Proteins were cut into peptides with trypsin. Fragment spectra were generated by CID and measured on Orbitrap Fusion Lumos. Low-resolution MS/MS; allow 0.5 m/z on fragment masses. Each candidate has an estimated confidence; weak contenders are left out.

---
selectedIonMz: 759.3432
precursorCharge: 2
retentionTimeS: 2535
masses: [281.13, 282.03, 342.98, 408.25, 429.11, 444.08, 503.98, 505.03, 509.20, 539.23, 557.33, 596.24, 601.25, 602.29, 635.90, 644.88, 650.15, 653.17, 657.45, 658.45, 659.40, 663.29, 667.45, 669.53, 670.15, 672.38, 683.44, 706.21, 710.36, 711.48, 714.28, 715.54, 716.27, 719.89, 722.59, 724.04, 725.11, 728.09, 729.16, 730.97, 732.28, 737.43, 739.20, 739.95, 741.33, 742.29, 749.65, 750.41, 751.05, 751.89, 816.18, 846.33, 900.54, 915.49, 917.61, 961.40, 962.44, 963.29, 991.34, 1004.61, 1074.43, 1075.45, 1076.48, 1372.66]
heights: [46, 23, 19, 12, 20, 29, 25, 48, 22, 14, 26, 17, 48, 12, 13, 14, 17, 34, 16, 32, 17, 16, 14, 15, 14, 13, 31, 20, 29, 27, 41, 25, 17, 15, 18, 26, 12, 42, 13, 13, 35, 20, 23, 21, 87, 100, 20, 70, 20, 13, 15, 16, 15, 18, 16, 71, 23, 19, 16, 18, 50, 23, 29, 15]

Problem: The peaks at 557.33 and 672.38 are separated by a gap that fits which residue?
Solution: They sit 115.05 apart, and that matches aspartate (D) (residue mass 115.03).

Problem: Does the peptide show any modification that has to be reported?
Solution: Reportable modification: yes; dioxidation on M7.

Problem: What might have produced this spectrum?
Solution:
#1 SDQLLDM[Dioxidation]SSTFNK	90%

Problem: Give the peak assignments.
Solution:
mz,ion
408.25,y(3)
444.08,b(4)
509.20,y(4)
539.23,b(5)-H2O
557.33,b(5)
596.24,y(5)
658.45,y(11)++
672.38,b(6)
683.44,y(6)
750.41,parent-H2O++
846.33,y(7)
961.40,y(8)
962.44,y(8) isotope
991.34,b(9)-H2O
1074.43,y(9)
1075.45,y(9) isotope

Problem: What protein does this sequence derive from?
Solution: Vesicle-associated membrane protein 5 (VAMP5, O95183, Homo sapiens), residues 41 to 53.

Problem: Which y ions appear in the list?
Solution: y3, y4, y5, y6, y7, y8, y9 and y11.